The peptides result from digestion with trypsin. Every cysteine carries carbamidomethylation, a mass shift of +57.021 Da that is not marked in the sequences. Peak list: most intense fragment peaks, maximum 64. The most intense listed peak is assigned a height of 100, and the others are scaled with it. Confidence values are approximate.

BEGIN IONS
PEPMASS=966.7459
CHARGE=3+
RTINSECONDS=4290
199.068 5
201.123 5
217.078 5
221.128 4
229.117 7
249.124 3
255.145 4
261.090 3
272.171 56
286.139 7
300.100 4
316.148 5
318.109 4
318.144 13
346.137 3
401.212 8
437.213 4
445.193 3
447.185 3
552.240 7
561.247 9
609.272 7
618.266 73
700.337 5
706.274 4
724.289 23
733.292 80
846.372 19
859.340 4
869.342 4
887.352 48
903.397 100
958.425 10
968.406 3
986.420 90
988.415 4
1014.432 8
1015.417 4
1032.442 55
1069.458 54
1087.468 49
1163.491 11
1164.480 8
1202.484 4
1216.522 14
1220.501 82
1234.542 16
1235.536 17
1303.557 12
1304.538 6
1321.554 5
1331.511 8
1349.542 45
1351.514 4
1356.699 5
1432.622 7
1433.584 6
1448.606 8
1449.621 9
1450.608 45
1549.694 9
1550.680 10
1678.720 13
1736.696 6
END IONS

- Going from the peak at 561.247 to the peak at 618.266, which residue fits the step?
  The gap equals 57.019 and corresponds to glycine (G), which has a residue mass of 57.021.

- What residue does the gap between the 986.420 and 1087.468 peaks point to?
  Measured gap 101.048 versus residue mass 101.048: a match to threonine (T).

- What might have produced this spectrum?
  HGLEDGDYVTFSEVEGMEGLN[Deamidated]GCEPR
Confidence in the match: firm, 99%

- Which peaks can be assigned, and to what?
  903.397 -> y8, 986.420 -> b9, 1220.501 -> y11, 733.292 -> y6, 618.266 -> y5, 272.171 -> y2, 1032.442 -> y9, 1069.458 -> b10-H2O, 1087.468 -> b10, 887.352 -> b8, 1349.542 -> y12, 1450.608 -> b13, 724.289 -> b7, 846.372 -> y7, 1235.536 -> b11 isotope, 1234.542 -> b11, 1216.522 -> b11-H2O, 1678.720 -> b15, 1303.557 -> b12-H2O, 958.425 -> a9, 561.247 -> y4, 1449.621 -> y13 isotope, 1014.432 -> y9-H2O, 401.212 -> y3, 1448.606 -> y13, 229.117 -> EV internal, 286.139 -> VEG internal, 552.240 -> b5, 316.148 -> SEV internal, 201.123 -> VT internal, 437.213 -> b4, 221.128 -> TF-CO internal, 706.274 -> b7-H2O, 255.145 -> y2-NH3, 300.100 -> EGM-H2O internal, 869.342 -> b8-H2O, 1015.417 -> y9-NH3, 318.109 -> EGM internal, 1202.484 -> y11-H2O, 968.406 -> b9-H2O, 249.124 -> TF internal, 261.090 -> ME internal, 445.193 -> SEVE internal

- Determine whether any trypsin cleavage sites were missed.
  Count: 0.

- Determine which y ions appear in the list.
  y2, y3, y4, y5, y6, y7, y8, y9, y11, y12 and y13.